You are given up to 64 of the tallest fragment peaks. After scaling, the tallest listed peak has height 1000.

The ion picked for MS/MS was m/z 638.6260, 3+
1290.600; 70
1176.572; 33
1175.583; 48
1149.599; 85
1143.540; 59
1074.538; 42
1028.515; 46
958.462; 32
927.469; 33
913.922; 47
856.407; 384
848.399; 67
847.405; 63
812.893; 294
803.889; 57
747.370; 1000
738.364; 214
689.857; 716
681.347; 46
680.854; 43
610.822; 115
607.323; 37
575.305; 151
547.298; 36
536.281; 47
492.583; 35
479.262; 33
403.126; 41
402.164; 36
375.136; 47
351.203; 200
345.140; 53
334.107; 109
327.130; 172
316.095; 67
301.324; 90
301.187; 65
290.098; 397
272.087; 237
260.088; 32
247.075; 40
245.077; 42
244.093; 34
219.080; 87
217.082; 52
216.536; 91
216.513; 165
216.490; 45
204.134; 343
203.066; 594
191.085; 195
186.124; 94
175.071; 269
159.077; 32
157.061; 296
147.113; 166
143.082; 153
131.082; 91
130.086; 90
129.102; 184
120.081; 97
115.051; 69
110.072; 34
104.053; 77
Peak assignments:
m/z 147.113: y1 +K
m/z 204.134: y2 +G
m/z 351.203: y3 +F
m/z 479.262: y5 +GA
m/z 536.281: y6 +G
m/z 607.323: y7 +A
m/z 1149.599: y12
m/z 575.305: y12++
m/z 610.822: y13++ +A
m/z 689.857: y15++ +TG
m/z 747.370: y16++ +D
m/z 812.893: y17++ +M
m/z 856.407: y18++ +S
m/z 913.922: y19++ +D
m/z 203.066: b2 +SD
m/z 290.098: b3 +S
m/z 129.102: y1-H2O
m/z 130.086: y1-NH3
m/z 186.124: y2-H2O
m/z 680.854: y15-H2O++
m/z 681.347: y15-NH3++
m/z 738.364: y16-H2O++
m/z 803.889: y17-H2O++
m/z 847.405: y18-H2O++
m/z 272.087: b3-H2O
m/z 403.126: b4-H2O
m/z 175.071: a2
m/z 115.051: int GG
m/z 131.082: int TG-CO
m/z 159.077: int TG
m/z 191.085: int SM-CO
m/z 217.082: int DT
m/z 219.080: int SM
m/z 247.075: int MD
m/z 316.095: int DSM-H2O
m/z 334.107: int DSM
m/z 345.140: int DTGA
m/z 104.053: imm M
m/z 120.081: imm F
Top hit: SDSMDTGAGSIREAGGAFGK (confidence 99%)
PTMs: none
Chemical formula: C77H124N24O31S
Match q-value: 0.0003
From protein: ATPase inhibitor, mitochondrial (Atp5if1, O35143)
Residues: 30-49
Protein's organism: Mus musculus
Peptide ends: one end was not made by the enzyme
Order not shown by the fragments: T6-G7, G9-E13, G16-A17

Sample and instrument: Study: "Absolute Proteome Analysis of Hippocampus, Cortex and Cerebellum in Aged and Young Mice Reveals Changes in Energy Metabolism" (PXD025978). This one is from Mus musculus. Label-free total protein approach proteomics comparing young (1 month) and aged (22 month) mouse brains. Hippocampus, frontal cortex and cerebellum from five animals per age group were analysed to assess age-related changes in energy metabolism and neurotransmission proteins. Protease used: trypsin. Instrument: Q Exactive HF, HCD.